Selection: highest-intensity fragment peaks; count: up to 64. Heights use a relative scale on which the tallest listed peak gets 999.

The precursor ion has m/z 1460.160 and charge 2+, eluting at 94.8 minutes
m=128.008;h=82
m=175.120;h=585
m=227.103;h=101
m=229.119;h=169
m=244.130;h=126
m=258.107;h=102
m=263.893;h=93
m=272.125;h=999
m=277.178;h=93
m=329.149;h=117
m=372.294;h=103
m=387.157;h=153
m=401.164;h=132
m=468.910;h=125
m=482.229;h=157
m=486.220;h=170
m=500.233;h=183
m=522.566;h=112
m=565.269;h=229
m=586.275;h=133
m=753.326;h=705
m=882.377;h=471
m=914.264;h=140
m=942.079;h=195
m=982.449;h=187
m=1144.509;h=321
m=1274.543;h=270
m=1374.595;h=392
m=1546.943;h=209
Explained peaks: {"175.120": "y1", "229.119": "int. ID", "244.130": "a3", "258.107": "int. GEA", "272.125": "b3", "401.164": "int. DVGE", "482.229": "b5-H2O", "500.233": "b5", "565.269": "y4", "753.326": "y6", "882.377": "y7", "1144.509": "y9", "1374.595": "y11"}
Candidate sequences:
- DGVIDVGEAQTMETVTEYVEGMQFDR: 90%
Molecular formula: C123H191N31O47S2; Theoretical neutral mass: 2918.2950 Da; Share of listed intensity explained: 67%; Bond coverage: 8 of 25; Source protein: Chaperonin GroEL (groEL, A0AA87TFM2); Location: 171-196; Precursor neutral mass: 2918.305 Da; Order not fixed by the main ion series: D1-V3, I4-D5, V6-V15, T16-E17, Y18-V19, G21-M22, Q23-D25

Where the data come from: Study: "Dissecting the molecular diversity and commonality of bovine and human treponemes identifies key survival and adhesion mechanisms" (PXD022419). Sample details: organism: Treponema sp. T19; material: cell pellet. Proteolysis was carried out with trypsin. Acquisition instrument: Q Exactive.